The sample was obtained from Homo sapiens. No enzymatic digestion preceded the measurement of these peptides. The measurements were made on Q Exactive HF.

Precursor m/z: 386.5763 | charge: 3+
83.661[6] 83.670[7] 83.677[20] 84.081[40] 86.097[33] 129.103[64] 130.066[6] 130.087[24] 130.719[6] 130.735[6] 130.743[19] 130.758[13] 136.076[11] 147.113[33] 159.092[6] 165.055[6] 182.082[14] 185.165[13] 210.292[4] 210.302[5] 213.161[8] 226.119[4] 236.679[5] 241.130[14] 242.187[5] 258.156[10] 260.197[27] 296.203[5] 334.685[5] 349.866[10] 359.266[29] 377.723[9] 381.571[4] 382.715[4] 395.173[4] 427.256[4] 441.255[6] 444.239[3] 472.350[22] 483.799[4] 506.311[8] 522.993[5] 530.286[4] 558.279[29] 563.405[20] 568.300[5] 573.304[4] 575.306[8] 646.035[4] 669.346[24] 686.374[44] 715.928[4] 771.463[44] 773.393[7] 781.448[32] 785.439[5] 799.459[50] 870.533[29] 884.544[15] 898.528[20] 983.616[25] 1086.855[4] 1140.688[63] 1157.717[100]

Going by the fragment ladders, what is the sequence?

Neutral precursor mass: 1156.707 Da, from m/z 386.5763 at charge 3+.

y series, C-terminal end first, starting from the mass of water plus a proton (19.018):
y1 147.113: +128.095 = K
y2 260.197: +113.084 = L/I
y3 359.266: +99.069 = V
y4 472.350: +113.084 = L/I
Gap between the last y ion and the whole peptide (MH+): 685.36 = an unassigned stretch

b ions: N-terminus first, starting mass one proton (1.007):
b2 258.156: +257.149 = a gap that could be E + K, or R + T
b3 444.239: +186.083 = W
b4 558.279: +114.040 = N
b5 686.374: +128.095 = K
b6 799.459: +113.085 = L/I
b7 898.528: +99.069 = V
Going from the last b ion to the whole peptide (MH+ minus water): 241.18 = a gap that could be K + L/I

That gives (257.149 Da)WNKLVLK; these steps do not settle the rest. Read L as L or I.

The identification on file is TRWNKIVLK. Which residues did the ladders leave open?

TR weighs 257.149, for the gap of 257.149.
Peptide mass: 1156.708 Da (calculated).

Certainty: confident
Identified fragments: 84.081 imm K-NH3, 86.097 imm L/I, 129.103 y1-H2O+, 130.087 y1-NH3+, 147.113 y1+, 159.092 imm W, 236.679 y4++, 241.130 b2-NH3+, 242.187 y2-H2O+, 258.156 b2+, 260.197 y2+, 334.685 b5-H2O++, 359.266 y3+, 441.255 b7-NH3++, 444.239 b3+, 472.350 y4+, 506.311 b8++, 530.286 a4+, 558.279 b4+, 669.346 b5-NH3+, 686.374 b5+, 771.463 a6+, 781.448 b6-H2O+, 799.459 b6+, 870.533 a7+, 898.528 b7+, 1157.717 prec+